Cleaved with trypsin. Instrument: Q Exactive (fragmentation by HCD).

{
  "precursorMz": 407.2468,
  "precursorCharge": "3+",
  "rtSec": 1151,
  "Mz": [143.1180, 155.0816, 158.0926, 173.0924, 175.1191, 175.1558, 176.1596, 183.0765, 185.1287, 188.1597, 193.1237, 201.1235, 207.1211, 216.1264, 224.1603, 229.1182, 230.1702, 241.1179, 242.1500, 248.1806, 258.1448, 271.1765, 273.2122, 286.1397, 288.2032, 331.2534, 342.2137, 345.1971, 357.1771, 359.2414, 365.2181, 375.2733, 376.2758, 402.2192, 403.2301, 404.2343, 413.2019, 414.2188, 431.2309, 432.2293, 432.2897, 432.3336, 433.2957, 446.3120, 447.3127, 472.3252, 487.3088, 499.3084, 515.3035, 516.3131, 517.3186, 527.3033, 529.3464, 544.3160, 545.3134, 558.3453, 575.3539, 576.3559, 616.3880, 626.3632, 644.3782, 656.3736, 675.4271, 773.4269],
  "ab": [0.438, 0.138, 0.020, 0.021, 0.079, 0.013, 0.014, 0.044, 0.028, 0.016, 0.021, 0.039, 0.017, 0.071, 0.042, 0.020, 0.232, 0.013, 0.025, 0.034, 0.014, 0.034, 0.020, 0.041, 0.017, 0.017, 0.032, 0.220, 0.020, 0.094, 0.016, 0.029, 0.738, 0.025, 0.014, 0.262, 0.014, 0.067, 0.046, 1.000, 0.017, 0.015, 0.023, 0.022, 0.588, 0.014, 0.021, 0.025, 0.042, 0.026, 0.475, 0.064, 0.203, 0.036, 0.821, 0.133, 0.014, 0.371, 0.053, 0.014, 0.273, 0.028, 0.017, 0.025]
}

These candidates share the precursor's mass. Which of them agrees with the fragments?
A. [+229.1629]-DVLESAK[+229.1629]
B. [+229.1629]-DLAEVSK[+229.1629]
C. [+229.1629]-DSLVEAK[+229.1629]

Selected: C, [+229.1629]-DSLVEAK[+229.1629].

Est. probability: 95%
Peak assignments:
mz,ion
201.12,internal-SL
224.16,y2 2+
229.12,internal-VE
230.17,tag ion
345.20,b1
376.28,y1
404.23,a2
414.22,b2-H2O
432.23,b2
447.31,y2
517.32,a3
527.30,b3-H2O
545.31,b3
558.35,y3-H2O
576.36,y3
616.39,a4
644.38,b4
675.43,y4
773.43,b5